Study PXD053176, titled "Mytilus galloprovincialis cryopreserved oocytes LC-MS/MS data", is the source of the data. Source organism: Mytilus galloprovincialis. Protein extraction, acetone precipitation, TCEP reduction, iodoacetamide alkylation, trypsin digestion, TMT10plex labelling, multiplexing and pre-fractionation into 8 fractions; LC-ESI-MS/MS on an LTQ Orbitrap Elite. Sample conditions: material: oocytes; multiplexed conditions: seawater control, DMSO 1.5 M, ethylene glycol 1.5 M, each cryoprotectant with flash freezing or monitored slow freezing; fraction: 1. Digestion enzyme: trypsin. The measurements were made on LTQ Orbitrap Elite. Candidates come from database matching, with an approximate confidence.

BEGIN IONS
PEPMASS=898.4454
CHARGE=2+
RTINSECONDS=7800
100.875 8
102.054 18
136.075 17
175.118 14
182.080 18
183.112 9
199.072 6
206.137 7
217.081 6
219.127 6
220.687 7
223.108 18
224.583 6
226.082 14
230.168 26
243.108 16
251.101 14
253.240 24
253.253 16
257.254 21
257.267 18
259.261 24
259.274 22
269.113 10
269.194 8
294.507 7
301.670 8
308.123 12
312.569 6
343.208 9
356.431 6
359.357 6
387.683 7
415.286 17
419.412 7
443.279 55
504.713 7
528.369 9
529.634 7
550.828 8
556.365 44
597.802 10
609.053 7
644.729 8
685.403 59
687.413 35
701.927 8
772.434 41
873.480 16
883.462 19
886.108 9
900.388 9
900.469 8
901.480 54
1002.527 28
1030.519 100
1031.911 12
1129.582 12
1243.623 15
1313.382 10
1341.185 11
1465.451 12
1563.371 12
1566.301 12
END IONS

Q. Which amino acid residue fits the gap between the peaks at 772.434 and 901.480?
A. The match is glutamate (E): gap 129.046, residue mass 129.043.

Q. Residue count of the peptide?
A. 14 residues in total.

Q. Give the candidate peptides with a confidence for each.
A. (tmt)-NVLESEEVNQVGSY
Confidence: secure, 99%
Runners-up: none in contention

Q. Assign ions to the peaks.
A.
1030.519 b7
685.403 b4
443.279 b2
901.480 b6
556.365 b3
772.434 b5
1002.527 a7
230.168 tag ion
883.462 b6-H2O
102.054 Imm-E
182.080 y1
136.075 Imm-Y
415.286 a2
873.480 a6
243.108 int(NQ)
1243.623 b9
251.101 y2-H2O
1129.582 b8
308.123 y3-H2O
269.113 y2
528.369 a3
199.072 int(ES-H2O)
217.081 int(ES)

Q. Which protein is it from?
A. Vitellogenin domain-containing protein (MGAL_10B076141, A0A8B6HLJ4), residues 577 to 590; number of other genes with the same peptide: 2.

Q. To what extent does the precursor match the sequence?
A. Since the calculated m/z is 898.4492, the error works out to -4.2 ppm.